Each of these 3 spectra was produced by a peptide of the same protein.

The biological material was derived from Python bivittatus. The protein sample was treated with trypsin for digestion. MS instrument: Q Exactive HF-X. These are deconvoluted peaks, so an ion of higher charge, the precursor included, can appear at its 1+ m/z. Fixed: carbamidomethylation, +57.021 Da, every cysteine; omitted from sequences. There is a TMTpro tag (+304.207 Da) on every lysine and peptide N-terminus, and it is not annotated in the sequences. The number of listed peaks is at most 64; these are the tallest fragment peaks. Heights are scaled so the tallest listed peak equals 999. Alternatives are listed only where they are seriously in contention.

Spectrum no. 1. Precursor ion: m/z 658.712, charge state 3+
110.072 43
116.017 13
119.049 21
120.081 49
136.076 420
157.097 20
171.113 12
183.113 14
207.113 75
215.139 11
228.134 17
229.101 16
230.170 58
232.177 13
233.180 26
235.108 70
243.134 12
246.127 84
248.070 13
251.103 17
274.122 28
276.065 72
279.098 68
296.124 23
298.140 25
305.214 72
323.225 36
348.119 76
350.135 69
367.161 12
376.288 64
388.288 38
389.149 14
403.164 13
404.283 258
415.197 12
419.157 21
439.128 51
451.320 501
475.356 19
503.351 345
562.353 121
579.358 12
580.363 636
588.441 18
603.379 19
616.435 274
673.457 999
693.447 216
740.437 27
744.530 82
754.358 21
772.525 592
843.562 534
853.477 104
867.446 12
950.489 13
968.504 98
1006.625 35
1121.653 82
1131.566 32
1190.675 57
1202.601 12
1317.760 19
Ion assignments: y1+ +K = 451.320 | y2+ +E = 580.363 | y3+ +L = 693.447 | y4+ +C = 853.477 | y5+ +D = 968.504 | y6+ +Y = 1131.566 | y7+ +A = 1202.601 | b1+ +V = 404.283 | b2+ +V = 503.351 | b3+ +I = 616.435 | b4+ +G = 673.457 | b5+ +V = 772.525 | b6+ +A = 843.562 | b7+ +Y = 1006.625 | b8+ +D = 1121.653 | y2-H2O+ = 562.353 | y5-H2O+ = 950.489 | a1+ = 376.288 | a2+ = 475.356 | a3+ = 588.441 | a5+ = 744.530 | int(GV) = 157.097 | int(IG) = 171.113 | int(AY-CO) = 207.113 | int(LE-CO) = 215.139 | int(GVA) = 228.134 | int(AY) = 235.108 | int(LE) = 243.134 | int(CL-CO) = 246.127 | int(DC-CO) = 248.070 | int(YD-CO) = 251.103 | int(CL) = 274.122 | int(DC) = 276.065 | int(YD) = 279.098 | int(AYD) = 350.135 | int(DCL) = 389.149 | int(CLE) = 403.164 | int(YDC) = 439.128 | Imm-Y = 136.076 | tag ion = 305.214
Interpretation: VVIGVAYDCLEK
Confidence: very strong

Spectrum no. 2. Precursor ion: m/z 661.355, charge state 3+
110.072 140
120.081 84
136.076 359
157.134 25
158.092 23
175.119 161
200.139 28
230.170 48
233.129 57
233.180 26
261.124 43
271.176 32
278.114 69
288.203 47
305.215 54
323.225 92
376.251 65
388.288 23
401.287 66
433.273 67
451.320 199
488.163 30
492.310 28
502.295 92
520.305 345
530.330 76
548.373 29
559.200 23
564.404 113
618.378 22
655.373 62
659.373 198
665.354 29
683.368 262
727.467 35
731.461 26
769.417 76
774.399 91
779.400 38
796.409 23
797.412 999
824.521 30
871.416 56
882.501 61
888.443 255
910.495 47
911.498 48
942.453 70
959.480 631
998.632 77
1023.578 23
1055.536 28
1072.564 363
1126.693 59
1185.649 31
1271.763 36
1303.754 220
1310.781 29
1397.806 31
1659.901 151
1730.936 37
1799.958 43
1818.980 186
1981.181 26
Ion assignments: y1+ +R = 175.119 | y2+ +L = 288.203 | y3+ +I = 401.287 | y4+ +E = 530.330 | y5+ +E = 659.373 | y6+ +D = 774.399 | y7+ +N = 888.443 | y8+ +A = 959.480 | y9+ +I = 1072.564 | y10+ +I = 1185.649 | b1+ +A = 376.251 | b2+ +G = 433.273 | b3+ +S = 520.305 | b4+ +Y = 683.368 | b5+ +N = 797.412 | b6+ +I = 910.495 | b7+ +I = 1023.578 | y1-NH3+ = 158.092 | y2-NH3+ = 271.176 | y7-NH3+ = 871.416 | y8-NH3+ = 942.453 | y9-NH3+ = 1055.536 | b3-H2O+ = 502.295 | b4-H2O+ = 665.354 | b5-H2O+ = 779.400 | a3+ = 492.310 | a4+ = 655.373 | a5+ = 769.417 | a6+ = 882.501 | int(YN) = 278.114 | int(NDEE) = 488.163 | Imm-Y = 136.076 | tag ion = 305.215 | b6+ iso1 = 911.498
Interpretation: AGSYNIIANDEEILR
Confidence: very strong

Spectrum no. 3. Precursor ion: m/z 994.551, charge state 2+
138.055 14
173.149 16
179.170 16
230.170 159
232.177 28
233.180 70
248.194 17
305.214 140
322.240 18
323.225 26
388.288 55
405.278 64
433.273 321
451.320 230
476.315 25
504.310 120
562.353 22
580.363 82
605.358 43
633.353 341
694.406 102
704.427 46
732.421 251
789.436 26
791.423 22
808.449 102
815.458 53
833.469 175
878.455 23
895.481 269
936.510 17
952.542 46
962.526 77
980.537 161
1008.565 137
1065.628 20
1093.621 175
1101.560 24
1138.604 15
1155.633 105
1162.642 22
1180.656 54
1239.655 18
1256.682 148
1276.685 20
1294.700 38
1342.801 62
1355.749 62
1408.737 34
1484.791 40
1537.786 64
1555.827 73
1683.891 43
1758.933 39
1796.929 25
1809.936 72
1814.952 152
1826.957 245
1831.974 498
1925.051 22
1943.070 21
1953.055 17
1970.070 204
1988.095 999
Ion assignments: y1+ +K = 451.320 | y2+ +E = 580.363 | y3+ +N = 694.406 | y4+ +N = 808.449 | y5+ +S = 895.481 | y6+ +L = 1008.565 | y7+ +F = 1155.633 | y8+ +T = 1256.682 | y9+ +V = 1355.749 | y10+ +E = 1484.791 | y11+ +A = 1555.827 | b1+ +Q = 433.273 | b2+ +A = 504.310 | b3+ +E = 633.353 | b4+ +V = 732.421 | b5+ +T = 833.469 | b6+ +F = 980.537 | b7+ +L = 1093.621 | b8+ +S = 1180.656 | b9+ +N = 1294.700 | b10+ +N = 1408.737 | b11+ +E = 1537.786 | y2-H2O+ = 562.353 | y4-NH3+ = 791.423 | y5-NH3+ = 878.455 | y7-NH3+ = 1138.604 | y8-NH3+ = 1239.655 | b5-H2O+ = 815.458 | b6-H2O+ = 962.526 | b8-H2O+ = 1162.642 | b9-H2O+ = 1276.685 | a1+ = 405.278 | a2+ = 476.315 | a3+ = 605.358 | a4+ = 704.427 | a6+ = 952.542 | a7+ = 1065.628 | p+ = 1988.095 | tag ion = 305.214
Interpretation: QAEVTFLSNNEK
Confidence: very strong

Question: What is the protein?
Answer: Nidogen-1 (NID1, A0A9F2R418).

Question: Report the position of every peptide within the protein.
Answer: AGSYNIIANDEEILR (227-241), QAEVTFLSNNEK (525-536), VVIGVAYDCLEK (979-990).

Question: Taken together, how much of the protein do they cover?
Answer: The sequence coverage is 39 of 1247 residues, equal to 3%.